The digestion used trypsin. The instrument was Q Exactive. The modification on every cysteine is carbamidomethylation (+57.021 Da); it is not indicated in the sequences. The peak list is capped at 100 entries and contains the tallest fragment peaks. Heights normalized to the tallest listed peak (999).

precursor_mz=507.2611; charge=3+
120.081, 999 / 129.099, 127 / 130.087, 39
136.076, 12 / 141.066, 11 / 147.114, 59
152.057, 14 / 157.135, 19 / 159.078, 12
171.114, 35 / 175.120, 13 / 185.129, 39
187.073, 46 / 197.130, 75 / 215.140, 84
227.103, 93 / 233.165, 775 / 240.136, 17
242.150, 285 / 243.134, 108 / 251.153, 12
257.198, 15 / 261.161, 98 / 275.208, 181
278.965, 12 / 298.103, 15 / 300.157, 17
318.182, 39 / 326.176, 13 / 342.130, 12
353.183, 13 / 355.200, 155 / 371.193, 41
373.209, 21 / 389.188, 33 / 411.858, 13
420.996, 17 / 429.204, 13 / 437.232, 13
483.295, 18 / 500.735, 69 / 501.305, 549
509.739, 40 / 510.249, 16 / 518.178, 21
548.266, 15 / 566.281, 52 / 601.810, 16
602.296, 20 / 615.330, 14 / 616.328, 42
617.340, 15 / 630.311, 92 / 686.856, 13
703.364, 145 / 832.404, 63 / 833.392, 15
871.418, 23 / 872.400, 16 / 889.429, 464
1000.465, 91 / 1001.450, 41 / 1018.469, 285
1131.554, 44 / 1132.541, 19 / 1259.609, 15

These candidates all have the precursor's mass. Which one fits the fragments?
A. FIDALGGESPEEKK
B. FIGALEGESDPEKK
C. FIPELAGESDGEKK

Best fit: B
Ion matches (b and y): 7 for A, 17 for B and 6 for C.

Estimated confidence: 99%
Fragment assignments: 120.081 immonium F | 233.165 a2 | 501.305 y4 | 889.429 y8 | 1018.469 y9 | 242.150 y4-H2O^2 | 275.208 y2 | 355.200 internal PEK | 703.364 y6 | 243.134 internal LE | 261.161 b2 | 227.103 internal PE | 630.311 y12^2 | 1000.465 y9-H2O | 215.140 internal LE-CO | 500.735 y9-H2O^2 | 832.404 y7 | 147.114 y1 | 566.281 y10^2 | 187.073 internal EG | 1131.554 y10 | 616.328 y5 | 371.193 internal GALE | 1001.450 b10-H2O | 509.739 y9^2 | 185.129 internal AL | 130.087 y1-NH3 | 318.182 b3 | 171.114 internal IG | 871.418 y8-H2O | 157.135 internal AL-CO | 483.295 y4-H2O | 300.157 y5-NH3^2 | 872.400 y8-NH3 | 1259.609 y12 | 257.198 y2-H2O | 686.856 y13^2 | 342.130 internal DPE | 251.153 y4^2 | 159.078 internal EG-CO